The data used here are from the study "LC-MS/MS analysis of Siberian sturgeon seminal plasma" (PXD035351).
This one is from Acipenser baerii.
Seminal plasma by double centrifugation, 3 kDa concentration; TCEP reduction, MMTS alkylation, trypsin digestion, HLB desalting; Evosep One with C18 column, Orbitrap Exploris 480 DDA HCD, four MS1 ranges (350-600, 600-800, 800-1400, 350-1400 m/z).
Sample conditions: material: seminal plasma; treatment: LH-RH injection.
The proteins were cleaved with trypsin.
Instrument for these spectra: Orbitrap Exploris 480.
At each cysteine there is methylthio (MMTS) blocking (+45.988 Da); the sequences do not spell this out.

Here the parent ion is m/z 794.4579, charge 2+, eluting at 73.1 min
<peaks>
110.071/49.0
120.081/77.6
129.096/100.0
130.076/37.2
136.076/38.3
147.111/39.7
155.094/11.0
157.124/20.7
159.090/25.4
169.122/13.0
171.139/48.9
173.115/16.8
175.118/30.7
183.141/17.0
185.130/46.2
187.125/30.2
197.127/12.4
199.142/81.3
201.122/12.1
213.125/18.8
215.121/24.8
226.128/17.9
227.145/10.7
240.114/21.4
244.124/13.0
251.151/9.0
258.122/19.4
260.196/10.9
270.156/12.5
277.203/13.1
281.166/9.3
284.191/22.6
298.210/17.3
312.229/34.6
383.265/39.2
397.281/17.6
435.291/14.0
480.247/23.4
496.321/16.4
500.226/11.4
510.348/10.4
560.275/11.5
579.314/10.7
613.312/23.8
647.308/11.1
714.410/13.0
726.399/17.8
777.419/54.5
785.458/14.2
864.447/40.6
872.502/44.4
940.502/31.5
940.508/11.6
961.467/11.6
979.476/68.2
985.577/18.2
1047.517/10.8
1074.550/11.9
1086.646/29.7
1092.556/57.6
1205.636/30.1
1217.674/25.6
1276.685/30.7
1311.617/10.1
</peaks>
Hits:
1. VVIALLDSPTVFDAK [secure, 99%]
Elemental formula: C74H122N16O22; Calculated mass: 1586.8920 Da; Explained intensity: 41%; Bond coverage: 10 of 14; Precursor neutral mass: 1586.901 Da
Identified fragments: imm. F (120.081) | y1 (147.111) | b2 (199.142) | y2-NH3 (201.122) | int IAL (298.210) | b3 (312.229) | b4 (383.265) | int VIAL (397.281) | y4 (480.247) | int PTVFD (560.275) | y5 (579.314) | y7 (777.419) | precursor-H2O++ (785.458) | y8 (864.447) | y9-H2O (961.467) | y9 (979.476) | y10-H2O (1074.550) | y10 (1092.556) | y11 (1205.636) | y12 (1276.685)